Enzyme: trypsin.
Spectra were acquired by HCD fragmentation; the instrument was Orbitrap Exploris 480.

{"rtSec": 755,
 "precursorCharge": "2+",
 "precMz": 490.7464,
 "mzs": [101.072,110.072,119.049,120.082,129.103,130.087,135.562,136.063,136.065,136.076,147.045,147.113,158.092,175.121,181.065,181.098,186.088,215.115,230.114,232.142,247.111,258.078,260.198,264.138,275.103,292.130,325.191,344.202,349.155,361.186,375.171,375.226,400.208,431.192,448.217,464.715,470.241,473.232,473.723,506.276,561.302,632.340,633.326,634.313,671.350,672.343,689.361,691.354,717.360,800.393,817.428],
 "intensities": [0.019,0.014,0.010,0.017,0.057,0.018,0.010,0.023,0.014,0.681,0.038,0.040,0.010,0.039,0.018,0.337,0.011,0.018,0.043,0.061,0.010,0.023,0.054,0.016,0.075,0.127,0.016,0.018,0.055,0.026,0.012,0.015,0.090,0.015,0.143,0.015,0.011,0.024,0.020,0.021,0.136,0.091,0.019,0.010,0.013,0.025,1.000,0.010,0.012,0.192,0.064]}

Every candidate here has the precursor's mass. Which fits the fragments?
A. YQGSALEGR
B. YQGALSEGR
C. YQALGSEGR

B, sequence YQGALSEGR. The number of matched b and y ions is 8 for A, 10 for B and 7 for C.

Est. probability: 0.99
Ion assignments: 175.12: y1 | 232.14: y2 | 361.19: y3 | 448.22: y4 | 561.30: y5 | 632.34: y6 | 689.36: y7 | 817.43: y8 | 292.13: b2 | 349.16: b3 | 158.09: y1-NH3 | 215.12: y2-NH3 | 431.19: y4-NH3 | 671.35: y7-H2O | 800.39: y8-NH3 | 400.21: y8-H2O^2+ | 275.10: b2-NH3 | 264.14: a2 | 186.09: internal QG | 101.07: Imm-Q | 136.08: Imm-Y